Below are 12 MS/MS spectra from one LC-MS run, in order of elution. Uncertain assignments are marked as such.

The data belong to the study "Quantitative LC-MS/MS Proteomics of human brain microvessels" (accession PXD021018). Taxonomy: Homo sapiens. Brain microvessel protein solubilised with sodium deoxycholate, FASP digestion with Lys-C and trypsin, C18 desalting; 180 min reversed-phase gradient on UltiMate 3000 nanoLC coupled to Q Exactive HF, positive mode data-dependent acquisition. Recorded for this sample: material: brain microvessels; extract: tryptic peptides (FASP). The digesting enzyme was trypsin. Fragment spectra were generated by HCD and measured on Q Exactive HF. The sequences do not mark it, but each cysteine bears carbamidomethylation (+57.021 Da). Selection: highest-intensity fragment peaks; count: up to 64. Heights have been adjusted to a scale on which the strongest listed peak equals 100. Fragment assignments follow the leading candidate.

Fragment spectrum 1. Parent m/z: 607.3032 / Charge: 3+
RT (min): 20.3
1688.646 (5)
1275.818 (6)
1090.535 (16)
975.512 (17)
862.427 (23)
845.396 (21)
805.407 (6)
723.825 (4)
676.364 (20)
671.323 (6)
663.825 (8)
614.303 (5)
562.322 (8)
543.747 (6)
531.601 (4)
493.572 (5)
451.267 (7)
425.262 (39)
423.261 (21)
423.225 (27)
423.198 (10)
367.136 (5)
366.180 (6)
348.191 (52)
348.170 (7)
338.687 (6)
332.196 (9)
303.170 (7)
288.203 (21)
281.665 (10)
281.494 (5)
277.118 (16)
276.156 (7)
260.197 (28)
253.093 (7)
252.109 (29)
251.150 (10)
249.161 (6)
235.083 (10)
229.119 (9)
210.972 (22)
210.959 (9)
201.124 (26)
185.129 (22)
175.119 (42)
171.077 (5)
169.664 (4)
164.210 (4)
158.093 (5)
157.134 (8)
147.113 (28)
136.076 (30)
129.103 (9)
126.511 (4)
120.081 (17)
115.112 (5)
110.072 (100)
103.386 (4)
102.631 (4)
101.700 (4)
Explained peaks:
| m/z | ion |
|---|---|
| 110.072 | imm H |
| 158.093 | y1-NH3 |
| 175.119 | y1 |
| 201.124 | a2 |
| 229.119 | b2 |
| 251.150 | internal LH |
| 252.109 | internal HN |
| 253.093 | internal HD |
| 281.665 | y4++ |
| 288.203 | y2 |
| 338.687 | y5++ |
| 366.180 | internal DLH |
| 367.136 | internal NHD |
| 423.198 | b7++ |
| 425.262 | y3 |
| 493.572 | y12+++ |
| 562.322 | y4 |
| 614.303 | y10++ |
| 671.323 | y11++ |
| 676.364 | y5 |
| 805.407 | y6 |
| 845.396 | b7 |
| 862.427 | y7 |
| 975.512 | y8 |
| 1090.535 | y9 |
Sequence: IDLHNHDLGENHHLR
Confidence: 0.99
Modifications: none
Cleavage: one end was not made by the enzyme
Order not shown by the fragments: I1-D2

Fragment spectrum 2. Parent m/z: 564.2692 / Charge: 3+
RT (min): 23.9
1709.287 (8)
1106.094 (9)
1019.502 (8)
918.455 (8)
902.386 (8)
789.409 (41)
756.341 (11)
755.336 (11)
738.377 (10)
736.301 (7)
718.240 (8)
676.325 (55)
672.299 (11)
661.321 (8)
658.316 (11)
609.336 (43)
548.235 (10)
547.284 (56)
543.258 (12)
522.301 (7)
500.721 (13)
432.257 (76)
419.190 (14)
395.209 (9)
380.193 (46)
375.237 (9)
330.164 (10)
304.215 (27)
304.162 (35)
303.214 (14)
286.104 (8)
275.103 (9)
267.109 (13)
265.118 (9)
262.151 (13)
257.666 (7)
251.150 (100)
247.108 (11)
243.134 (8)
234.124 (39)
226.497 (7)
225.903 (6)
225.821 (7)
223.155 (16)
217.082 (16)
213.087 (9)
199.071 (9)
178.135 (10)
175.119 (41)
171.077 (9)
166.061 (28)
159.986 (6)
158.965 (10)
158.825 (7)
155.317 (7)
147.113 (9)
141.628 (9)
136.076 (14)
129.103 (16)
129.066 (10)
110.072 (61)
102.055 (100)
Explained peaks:
| m/z | ion |
|---|---|
| 102.055 | imm E |
| 110.072 | imm H |
| 129.103 | y1-H2O |
| 136.076 | imm Y |
| 147.113 | y1 |
| 223.155 | a2 |
| 243.134 | internal EL |
| 251.150 | b2 |
| 267.109 | internal HE |
| 303.214 | y2 |
| 380.193 | b3 |
| 395.209 | y6++ |
| 432.257 | y3 |
| 543.258 | b4 |
| 547.284 | y4 |
| 658.316 | y5-H2O |
| 672.299 | b5 |
| 676.325 | y5 |
| 755.336 | b6-H2O |
| 789.409 | y6 |
| 902.386 | b7 |
| 918.455 | y7 |
| 1019.502 | y8 |
Sequence: LHEYETELEDERK
Confidence: 0.99
Modifications: none
Cleavage: one end was not made by the enzyme
Order not shown by the fragments: L1-H2

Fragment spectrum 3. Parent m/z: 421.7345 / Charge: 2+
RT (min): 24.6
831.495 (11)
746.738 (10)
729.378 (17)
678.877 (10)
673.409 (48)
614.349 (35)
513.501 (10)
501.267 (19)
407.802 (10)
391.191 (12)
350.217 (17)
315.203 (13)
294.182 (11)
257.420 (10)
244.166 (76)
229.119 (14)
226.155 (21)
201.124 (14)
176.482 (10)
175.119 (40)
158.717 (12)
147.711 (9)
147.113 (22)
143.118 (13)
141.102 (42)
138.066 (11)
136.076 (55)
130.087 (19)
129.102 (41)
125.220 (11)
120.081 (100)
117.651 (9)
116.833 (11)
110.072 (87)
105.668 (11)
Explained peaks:
| m/z | ion |
|---|---|
| 129.102 | y1-H2O |
| 130.087 | y1-NH3 |
| 147.113 | y1 |
| 201.124 | a2 |
| 226.155 | y2-H2O |
| 229.119 | b2 |
| 244.166 | y2 |
| 315.203 | y3 |
| 501.267 | y5 |
| 614.349 | y6 |
| 729.378 | y7 |
Sequence: IDIGEAPK
Confidence: 0.99
Modifications: none
Cleavage: one end was not made by the enzyme
Order not shown by the fragments: G4-E5

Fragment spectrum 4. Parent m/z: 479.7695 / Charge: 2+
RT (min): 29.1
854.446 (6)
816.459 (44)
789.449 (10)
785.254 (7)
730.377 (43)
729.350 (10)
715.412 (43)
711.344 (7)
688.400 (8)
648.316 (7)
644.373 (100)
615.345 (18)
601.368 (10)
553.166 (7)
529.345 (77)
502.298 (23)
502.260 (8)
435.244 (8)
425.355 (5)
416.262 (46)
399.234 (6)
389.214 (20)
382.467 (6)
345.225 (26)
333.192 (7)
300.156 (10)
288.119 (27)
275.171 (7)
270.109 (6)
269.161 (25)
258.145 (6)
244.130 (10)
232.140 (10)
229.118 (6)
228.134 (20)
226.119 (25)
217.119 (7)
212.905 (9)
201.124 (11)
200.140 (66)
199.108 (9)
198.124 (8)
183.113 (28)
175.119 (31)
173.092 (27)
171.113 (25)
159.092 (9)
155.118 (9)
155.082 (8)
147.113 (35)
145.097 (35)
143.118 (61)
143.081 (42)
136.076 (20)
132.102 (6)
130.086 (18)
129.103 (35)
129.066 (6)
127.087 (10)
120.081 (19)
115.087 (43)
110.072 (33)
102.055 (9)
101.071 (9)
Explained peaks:
| m/z | ion |
|---|---|
| 115.087 | a2 |
| 143.081 | b2 |
| 175.119 | y1 |
| 226.119 | b3-H2O |
| 232.140 | y2 |
| 244.130 | b3 |
| 270.109 | internal TAD-H2O |
| 288.119 | internal TAD |
| 300.156 | internal ADL |
| 345.225 | y3 |
| 399.234 | y4-NH3 |
| 416.262 | y4 |
| 435.244 | y9-H2O++ |
| 529.345 | y5 |
| 644.373 | y6 |
| 715.412 | y7 |
| 816.459 | y8 |
Sequence: AATADLALGR
Confidence: 0.99
Modifications: none
Cleavage: one end was not made by the enzyme
Order not shown by the fragments: none

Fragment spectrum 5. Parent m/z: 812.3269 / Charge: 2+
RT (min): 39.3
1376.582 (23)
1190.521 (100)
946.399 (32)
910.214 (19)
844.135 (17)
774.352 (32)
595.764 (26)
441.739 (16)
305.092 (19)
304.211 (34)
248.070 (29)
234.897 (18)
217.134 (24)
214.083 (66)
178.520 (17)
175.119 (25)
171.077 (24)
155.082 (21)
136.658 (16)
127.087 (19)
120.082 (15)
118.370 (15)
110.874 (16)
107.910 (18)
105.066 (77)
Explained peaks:
| m/z | ion |
|---|---|
| 120.082 | imm F |
| 175.119 | y1 |
| 248.070 | b2 |
| 305.092 | b3 |
| 595.764 | y10++ |
| 774.352 | y6 |
| 946.399 | y8 |
| 1190.521 | y10 |
| 1376.582 | y12 |
Sequence: SCGEPFGDEGFHER
Confidence: 0.90
Modifications: only the fixed ones
Cleavage: one end was not made by the enzyme
Order not shown by the fragments: S1-C2, P5-F6, G7-D8, E9-E13

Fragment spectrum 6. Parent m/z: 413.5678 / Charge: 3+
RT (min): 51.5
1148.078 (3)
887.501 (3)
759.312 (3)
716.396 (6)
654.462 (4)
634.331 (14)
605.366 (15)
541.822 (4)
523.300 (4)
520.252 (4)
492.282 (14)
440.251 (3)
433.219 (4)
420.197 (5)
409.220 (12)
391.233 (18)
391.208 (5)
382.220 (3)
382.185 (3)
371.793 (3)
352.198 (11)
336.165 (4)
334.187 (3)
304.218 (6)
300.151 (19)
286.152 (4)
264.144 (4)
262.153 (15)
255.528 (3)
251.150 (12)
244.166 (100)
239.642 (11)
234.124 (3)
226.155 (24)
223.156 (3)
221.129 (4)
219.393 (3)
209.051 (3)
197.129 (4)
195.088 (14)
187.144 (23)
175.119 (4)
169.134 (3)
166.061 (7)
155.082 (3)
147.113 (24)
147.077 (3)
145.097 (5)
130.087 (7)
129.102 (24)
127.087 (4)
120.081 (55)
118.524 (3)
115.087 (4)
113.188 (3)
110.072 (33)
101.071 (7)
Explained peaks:
| m/z | ion |
|---|---|
| 101.071 | imm Q |
| 110.072 | imm H |
| 120.081 | imm F |
| 127.087 | internal GP-CO |
| 129.102 | y1-H2O |
| 130.087 | y1-NH3 |
| 147.113 | y1 |
| 155.082 | internal GP |
| 187.144 | a2 |
| 195.088 | internal HG |
| 197.129 | b2-H2O |
| 223.156 | internal IH-CO |
| 226.155 | y2-H2O |
| 244.166 | y2 |
| 251.150 | internal IH |
| 334.187 | b3-H2O |
| 352.198 | b3 |
| 391.208 | b4-H2O |
| 391.233 | y3 |
| 409.220 | b4 |
| 420.197 | internal HGPQ |
| 440.251 | internal PQLT |
| 492.282 | y4 |
| 605.366 | y5 |
| 634.331 | b6 |
| 716.396 | y6-NH3 |
| 887.501 | y8 |
Sequence: TIHGPQLTFPK
Confidence: 0.99
Modifications: none
Cleavage: one end was not made by the enzyme
Order not shown by the fragments: T1-H3, P5-Q6

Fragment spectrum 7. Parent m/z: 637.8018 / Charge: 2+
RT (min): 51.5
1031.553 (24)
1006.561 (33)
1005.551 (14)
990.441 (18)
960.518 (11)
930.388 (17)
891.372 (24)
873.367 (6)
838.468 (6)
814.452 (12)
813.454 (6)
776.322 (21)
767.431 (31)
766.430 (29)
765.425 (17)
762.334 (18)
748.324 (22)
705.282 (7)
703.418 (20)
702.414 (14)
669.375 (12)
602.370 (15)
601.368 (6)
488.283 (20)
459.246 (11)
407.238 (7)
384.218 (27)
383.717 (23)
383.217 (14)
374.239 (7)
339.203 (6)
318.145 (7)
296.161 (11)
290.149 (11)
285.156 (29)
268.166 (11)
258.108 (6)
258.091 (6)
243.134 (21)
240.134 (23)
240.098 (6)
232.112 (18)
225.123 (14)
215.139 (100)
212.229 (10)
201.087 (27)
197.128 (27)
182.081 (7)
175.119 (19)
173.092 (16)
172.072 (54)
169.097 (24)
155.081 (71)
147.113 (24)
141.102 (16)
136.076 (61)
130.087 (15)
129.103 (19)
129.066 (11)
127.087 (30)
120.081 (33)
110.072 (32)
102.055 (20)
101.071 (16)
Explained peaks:
| m/z | ion |
|---|---|
| 102.055 | imm E |
| 110.072 | imm H |
| 120.081 | imm F |
| 172.072 | b2 |
| 175.119 | y1 |
| 285.156 | b3 |
| 459.246 | y3 |
| 762.334 | y6 |
| 873.367 | y7-H2O |
| 891.372 | y7 |
| 990.441 | y8 |
Sequence: GNLVEGMDFHR
Confidence: 0.99
Modifications: none
Cleavage: one end was not made by the enzyme
Order not shown by the fragments: G1-N2, G6-D8, F9-H10

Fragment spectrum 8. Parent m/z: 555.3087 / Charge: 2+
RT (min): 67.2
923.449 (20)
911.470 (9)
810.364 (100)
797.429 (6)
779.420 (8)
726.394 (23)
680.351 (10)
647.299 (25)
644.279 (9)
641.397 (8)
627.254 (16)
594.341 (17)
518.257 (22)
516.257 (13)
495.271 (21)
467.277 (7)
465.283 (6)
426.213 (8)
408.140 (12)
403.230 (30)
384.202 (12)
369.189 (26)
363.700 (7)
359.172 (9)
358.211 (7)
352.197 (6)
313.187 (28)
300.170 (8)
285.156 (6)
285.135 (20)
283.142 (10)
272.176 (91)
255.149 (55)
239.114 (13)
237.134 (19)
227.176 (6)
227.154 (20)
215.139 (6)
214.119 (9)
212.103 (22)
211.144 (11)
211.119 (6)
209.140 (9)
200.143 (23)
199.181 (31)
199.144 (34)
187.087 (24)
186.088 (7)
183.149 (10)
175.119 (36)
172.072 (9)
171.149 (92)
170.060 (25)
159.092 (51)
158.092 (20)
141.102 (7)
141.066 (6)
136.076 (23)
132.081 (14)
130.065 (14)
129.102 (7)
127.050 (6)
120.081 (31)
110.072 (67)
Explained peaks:
| m/z | ion |
|---|---|
| 110.072 | imm H |
| 120.081 | imm F |
| 171.149 | a2 |
| 199.144 | b2 |
| 214.119 | y2-H2O |
| 283.142 | internal NAP |
| 285.156 | internal VNA |
| 313.187 | b3 |
| 358.211 | internal PIF |
| 363.700 | y6++ |
| 369.189 | y3 |
| 384.202 | internal FHV |
| 495.271 | internal PIFH |
| 516.257 | y4 |
| 594.341 | internal PIFHV |
| 726.394 | y6 |
| 797.429 | y7 |
| 911.470 | y8 |
Sequence: VVNAPIFHVN
Confidence: 0.70
Other candidates: other - 0.30

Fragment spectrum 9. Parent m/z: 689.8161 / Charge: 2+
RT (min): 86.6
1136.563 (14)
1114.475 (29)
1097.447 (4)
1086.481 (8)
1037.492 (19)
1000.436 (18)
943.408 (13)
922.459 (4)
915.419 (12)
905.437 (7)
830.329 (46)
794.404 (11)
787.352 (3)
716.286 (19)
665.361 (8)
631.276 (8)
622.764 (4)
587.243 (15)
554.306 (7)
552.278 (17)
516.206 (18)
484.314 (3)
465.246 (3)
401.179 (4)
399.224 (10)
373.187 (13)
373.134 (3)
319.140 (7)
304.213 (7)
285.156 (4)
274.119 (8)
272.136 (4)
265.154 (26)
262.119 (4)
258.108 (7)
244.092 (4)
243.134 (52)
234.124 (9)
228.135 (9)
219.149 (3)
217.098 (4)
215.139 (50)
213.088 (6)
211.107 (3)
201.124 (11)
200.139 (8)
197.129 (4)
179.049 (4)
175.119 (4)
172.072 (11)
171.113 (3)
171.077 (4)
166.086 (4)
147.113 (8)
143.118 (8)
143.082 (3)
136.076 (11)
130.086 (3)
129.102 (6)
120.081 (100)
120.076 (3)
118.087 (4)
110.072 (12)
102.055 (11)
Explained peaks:
| m/z | ion |
|---|---|
| 102.055 | imm E |
| 118.087 | y1 |
| 120.081 | imm F |
| 143.118 | internal LG-CO |
| 171.113 | internal LG |
| 172.072 | internal GN |
| 200.139 | internal NL-CO |
| 228.135 | internal NL |
| 234.124 | internal NF-CO |
| 244.092 | internal EN |
| 262.119 | internal NF |
| 265.154 | y2 |
| 272.136 | b2 |
| 285.156 | internal NLG |
| 319.140 | internal GNF |
| 373.187 | a3 |
| 401.179 | b3 |
| 516.206 | b4 |
| 587.243 | b5 |
| 622.764 | b11-NH3++ |
| 631.276 | b11++ |
| 716.286 | b6 |
| 830.329 | b7 |
| 915.419 | a8 |
| 943.408 | b8 |
| 1000.436 | b9 |
| 1086.481 | a10 |
| 1097.447 | b10-NH3 |
| 1114.475 | b10 |
Sequence: RDEDAENLGNFV
Confidence: 0.99
Modifications: none
Cleavage: one end was not made by the enzyme
Order not shown by the fragments: R1-D2

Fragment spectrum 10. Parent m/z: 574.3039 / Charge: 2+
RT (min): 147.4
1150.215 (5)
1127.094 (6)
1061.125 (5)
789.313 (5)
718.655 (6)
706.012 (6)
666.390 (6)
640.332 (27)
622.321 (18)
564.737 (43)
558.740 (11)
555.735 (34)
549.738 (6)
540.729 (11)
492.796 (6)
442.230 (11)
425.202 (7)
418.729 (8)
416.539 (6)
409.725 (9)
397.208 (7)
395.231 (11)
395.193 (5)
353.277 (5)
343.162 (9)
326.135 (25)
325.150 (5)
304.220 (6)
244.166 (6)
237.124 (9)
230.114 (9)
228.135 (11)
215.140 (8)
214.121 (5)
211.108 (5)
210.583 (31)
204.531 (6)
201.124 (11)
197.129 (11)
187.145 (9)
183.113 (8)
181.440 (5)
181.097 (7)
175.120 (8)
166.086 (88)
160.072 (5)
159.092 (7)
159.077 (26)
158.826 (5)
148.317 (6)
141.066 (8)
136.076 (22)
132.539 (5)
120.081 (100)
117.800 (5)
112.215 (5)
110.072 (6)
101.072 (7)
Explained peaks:
| m/z | ion |
|---|---|
| 101.072 | a1 |
| 120.081 | imm F |
| 141.066 | internal TG-H2O |
| 159.077 | internal TG |
| 166.086 | y1 |
| 187.145 | internal TL-CO |
| 197.129 | internal VP |
| 211.108 | b2-NH3 |
| 215.140 | internal TL |
| 228.135 | b2 |
| 230.114 | internal TGA |
| 237.124 | y2 |
| 325.150 | b3-H2O |
| 326.135 | b3-NH3 |
| 343.162 | b3 |
| 395.193 | y4 |
| 425.202 | b4-NH3 |
| 442.230 | b4 |
| 622.321 | b6-H2O |
| 640.332 | b6 |
Sequence: QVDVPTLTGAF
Confidence: 0.99
Modifications: none
Cleavage: one end was not made by the enzyme
Order not shown by the fragments: Q1-V2, P5-T6, T8-G9

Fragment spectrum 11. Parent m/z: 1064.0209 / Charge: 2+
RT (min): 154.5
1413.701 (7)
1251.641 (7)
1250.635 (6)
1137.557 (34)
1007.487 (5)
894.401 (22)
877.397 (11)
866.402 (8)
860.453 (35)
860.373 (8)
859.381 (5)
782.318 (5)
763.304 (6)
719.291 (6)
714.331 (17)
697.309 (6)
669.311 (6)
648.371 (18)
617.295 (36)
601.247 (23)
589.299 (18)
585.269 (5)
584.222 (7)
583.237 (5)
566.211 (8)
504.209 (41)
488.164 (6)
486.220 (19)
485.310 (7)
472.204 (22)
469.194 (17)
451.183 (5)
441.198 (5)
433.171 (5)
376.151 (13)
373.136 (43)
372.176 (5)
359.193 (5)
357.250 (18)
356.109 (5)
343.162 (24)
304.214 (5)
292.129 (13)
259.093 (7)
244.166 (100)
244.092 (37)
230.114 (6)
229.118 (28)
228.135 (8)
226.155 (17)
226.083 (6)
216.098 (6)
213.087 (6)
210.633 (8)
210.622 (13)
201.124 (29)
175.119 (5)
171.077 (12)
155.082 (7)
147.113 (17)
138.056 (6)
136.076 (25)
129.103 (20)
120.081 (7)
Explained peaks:
| m/z | ion |
|---|---|
| 129.103 | y1-H2O |
| 136.076 | imm Y |
| 147.113 | y1 |
| 201.124 | a2 |
| 213.087 | internal PD |
| 216.098 | internal NE-CO |
| 226.083 | internal NE-H2O |
| 226.155 | y2-H2O |
| 228.135 | internal LN |
| 229.118 | b2 |
| 244.092 | internal NE |
| 244.166 | y2 |
| 259.093 | internal EE |
| 292.129 | internal YGA |
| 343.162 | b3 |
| 357.250 | y3 |
| 372.176 | internal EEL |
| 373.136 | internal NEE |
| 376.151 | internal YPD |
| 433.171 | internal GYPD |
| 472.204 | b4 |
| 485.310 | y5 |
| 486.220 | internal LNEE |
| 504.209 | internal PDYGA |
| 583.237 | b5-H2O |
| 584.222 | b5-NH3 |
| 601.247 | b5 |
| 617.295 | internal PDYGAI |
| 648.371 | y6 |
| 697.309 | b6-NH3 |
| 714.331 | b6 |
| 859.381 | b7-H2O |
| 860.373 | b7-NH3 |
| 860.453 | y8 |
| 877.397 | b7 |
| 1137.557 | y11 |
| 1250.635 | y12 |
| 1251.641 | y12 13C |
| 1413.701 | y13 |
Sequence: DLNEELYLGGYPDYGAIPK
Confidence: 0.99
Modifications: none
Cleavage: one end was not made by the enzyme
Order not shown by the fragments: D1-L2, G9-Y11, P12-D13, G15-A16

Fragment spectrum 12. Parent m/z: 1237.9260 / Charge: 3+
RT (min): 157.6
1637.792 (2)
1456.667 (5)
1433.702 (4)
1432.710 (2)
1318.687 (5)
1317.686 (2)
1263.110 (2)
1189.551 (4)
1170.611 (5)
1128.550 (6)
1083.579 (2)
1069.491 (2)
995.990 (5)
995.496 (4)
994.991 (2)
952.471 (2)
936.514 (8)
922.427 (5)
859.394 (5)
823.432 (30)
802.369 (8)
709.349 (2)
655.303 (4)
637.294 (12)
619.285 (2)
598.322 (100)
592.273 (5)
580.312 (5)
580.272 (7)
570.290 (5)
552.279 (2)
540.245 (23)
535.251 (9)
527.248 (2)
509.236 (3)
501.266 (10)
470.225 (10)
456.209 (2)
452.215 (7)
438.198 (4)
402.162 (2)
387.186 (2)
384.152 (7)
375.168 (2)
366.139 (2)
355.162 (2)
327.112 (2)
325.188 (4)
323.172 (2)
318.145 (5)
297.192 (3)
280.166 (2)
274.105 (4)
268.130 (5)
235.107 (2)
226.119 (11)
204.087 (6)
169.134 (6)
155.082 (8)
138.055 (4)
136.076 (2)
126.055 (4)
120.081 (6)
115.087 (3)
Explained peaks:
| m/z | ion |
|---|---|
| 120.081 | imm F |
| 155.082 | internal GP |
| 226.119 | internal PQ |
| 235.107 | internal FS |
| 268.130 | internal GPP(+15.99) |
| 274.105 | b3 |
| 323.172 | internal PQP |
| 325.188 | internal AGPV |
| 355.162 | internal PQE |
| 384.152 | b5-H2O |
| 387.186 | y3-NH3 |
| 402.162 | b5 |
| 438.198 | internal P(+15.99)GPP(+15.99)G |
| 452.215 | internal PPQE |
| 501.266 | y4 |
| 535.251 | internal PP(+15.99)GPP(+15.99)G |
| 580.272 | b7-H2O |
| 580.312 | y5-H2O |
| 598.322 | y5 |
| 637.294 | b8-H2O |
| 655.303 | b8 |
| 709.349 | y6-NH3 |
| 823.432 | y7 |
| 922.427 | b11 |
| 936.514 | y8 |
| 994.991 | y18++ |
| 995.496 | y18++ 13C |
| 995.990 | y18++ 13C2 |
| 1083.579 | y9 |
| 1128.550 | y21++ |
| 1170.611 | y10 |
| 1189.551 | b14 |
| 1317.686 | y11 |
| 1432.710 | y12 |
| 1456.667 | b17 |
Sequence: TGDAGPVGPP(+15.99)GPP(+15.99)GPP(+15.99)GP(+15.99)PGPPSAGFDFSFLPQPPQEK
Confidence: 0.20
Other candidates: TGDAGPVGPP(+15.99)GP(+15.99)PGPP(+15.99)GPP(+15.99)GPPSAGFDFSFLPQPPQEK - 0.20; other - 0.60
Positional isomers that this scan does not fully resolve.